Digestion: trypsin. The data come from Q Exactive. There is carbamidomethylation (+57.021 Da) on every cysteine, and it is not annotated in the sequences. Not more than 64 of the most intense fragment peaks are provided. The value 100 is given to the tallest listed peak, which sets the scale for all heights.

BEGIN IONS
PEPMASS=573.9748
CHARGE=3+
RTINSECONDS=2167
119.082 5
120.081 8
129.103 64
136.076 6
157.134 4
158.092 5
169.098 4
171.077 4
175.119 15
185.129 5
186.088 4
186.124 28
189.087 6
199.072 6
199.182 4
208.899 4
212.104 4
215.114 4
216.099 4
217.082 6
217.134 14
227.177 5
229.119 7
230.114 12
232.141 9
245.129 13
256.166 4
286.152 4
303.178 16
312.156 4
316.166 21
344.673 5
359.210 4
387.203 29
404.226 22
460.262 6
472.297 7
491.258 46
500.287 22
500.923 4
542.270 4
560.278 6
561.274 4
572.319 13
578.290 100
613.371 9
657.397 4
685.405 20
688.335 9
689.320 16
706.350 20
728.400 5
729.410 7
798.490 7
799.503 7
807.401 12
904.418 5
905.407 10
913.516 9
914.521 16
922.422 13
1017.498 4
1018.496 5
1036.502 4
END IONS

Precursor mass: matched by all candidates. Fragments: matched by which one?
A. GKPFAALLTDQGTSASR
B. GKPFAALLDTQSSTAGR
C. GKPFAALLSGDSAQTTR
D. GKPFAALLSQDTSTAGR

GKPFAALLDTQSSTAGR, listed as B. Matches (b and y ions) = 8 for A, 14 for B, 6 for C and 10 for D.

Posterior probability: 98%
Annotated peaks:
m/z 120.08: immonium F
m/z 157.13: int(AL-28)
m/z 158.09: y1-17
m/z 169.10: b2-17
m/z 171.08: int(ST-18)
m/z 175.12: y1
m/z 185.13: int(AL)
m/z 186.12: b2
m/z 189.09: int(ST)
m/z 199.07: int(DT-18)
m/z 199.18: int(LL-28)
m/z 212.10: int(TQ-18)
m/z 215.11: y2-17
m/z 216.10: int(QS)
m/z 217.08: int(DT)
m/z 217.13: int(PF-28)
m/z 227.18: int(LL)
m/z 229.12: int(LD)
m/z 230.11: int(TQ)
m/z 232.14: y2
m/z 245.13: int(PF)
m/z 256.17: int(AAL)
m/z 286.15: y3-17
m/z 303.18: y3
m/z 316.17: int(PFA)
m/z 344.67: y7-18^2+
m/z 387.20: y4-17
m/z 404.23: y4
m/z 491.26: y5
m/z 500.29: int(PFAAL)
m/z 560.28: y6-18
m/z 572.32: b6
m/z 578.29: y6
m/z 613.37: int(PFAALL)
m/z 685.41: b7
m/z 688.34: y7-18
m/z 689.32: y7-17
m/z 706.35: y7
m/z 798.49: b8
m/z 807.40: y8
m/z 904.42: y9-18
m/z 913.52: b9
m/z 922.42: y9
m/z 1017.50: y10-18
m/z 1018.50: y10-18 isotope